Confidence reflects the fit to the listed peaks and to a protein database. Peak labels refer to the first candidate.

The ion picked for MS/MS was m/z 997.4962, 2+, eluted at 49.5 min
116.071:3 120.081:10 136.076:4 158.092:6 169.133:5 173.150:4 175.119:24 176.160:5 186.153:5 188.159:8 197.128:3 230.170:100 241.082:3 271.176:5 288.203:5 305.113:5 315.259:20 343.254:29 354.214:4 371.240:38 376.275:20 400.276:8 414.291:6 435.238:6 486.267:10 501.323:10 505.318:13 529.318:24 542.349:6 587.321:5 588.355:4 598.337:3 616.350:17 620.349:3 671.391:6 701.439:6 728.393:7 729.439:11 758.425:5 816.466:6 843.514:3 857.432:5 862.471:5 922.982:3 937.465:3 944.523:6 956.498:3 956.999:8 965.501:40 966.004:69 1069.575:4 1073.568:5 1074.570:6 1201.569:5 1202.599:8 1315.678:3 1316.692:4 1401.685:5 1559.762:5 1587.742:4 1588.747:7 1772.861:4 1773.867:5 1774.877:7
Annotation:
158.092,y1-NH3
175.119,y1
230.170,intact tag
271.176,y2-NH3
288.203,y2
315.259,a1
343.254,b1
371.240,y3-CH4SO
400.276,b2
435.238,y3
486.267,y4-CH4SO
501.323,a3
529.318,b3
588.355,a4
598.337,b4-H2O
616.350,b4
701.439,a5
728.393,y6-CH4SO
729.439,b5
816.466,b6
857.432,y7-CH4SO
944.523,b7
965.501,p-CH4SO^2+
966.004,p-CH4SO^2+ M+1
1073.568,b8
1074.570,b8 M+1
1201.569,y10-CH4SO
1202.599,b9
1401.685,y12-CH4SO
1559.762,b12
1587.742,y14-CH4SO
1588.747,y14-CH4SO M+1
Candidate: [TMT6plex]-LGESLSQEELEDM[Oxidation]IR
Confidence: strong, 90%
Next best: none close
Precursor error: -4.9 ppm | Intensity explained: 74% | Bond coverage: 12 of 14 | Taxon: Mus musculus

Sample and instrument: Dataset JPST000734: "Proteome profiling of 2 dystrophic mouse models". This sample is of Mus musculus origin. Conditions of this sample: strain: C57BL/6 background; material: tibialis anterior muscle; health: mixed: healthy and Duchenne muscular dystrophy models; time: 16 weeks of age; multiplexed genotypes: wild type, mdx, mdx52 (3 mice each); fraction: IEF fraction 14. The protease here was trypsin. Acquisition: HCD on Q Exactive.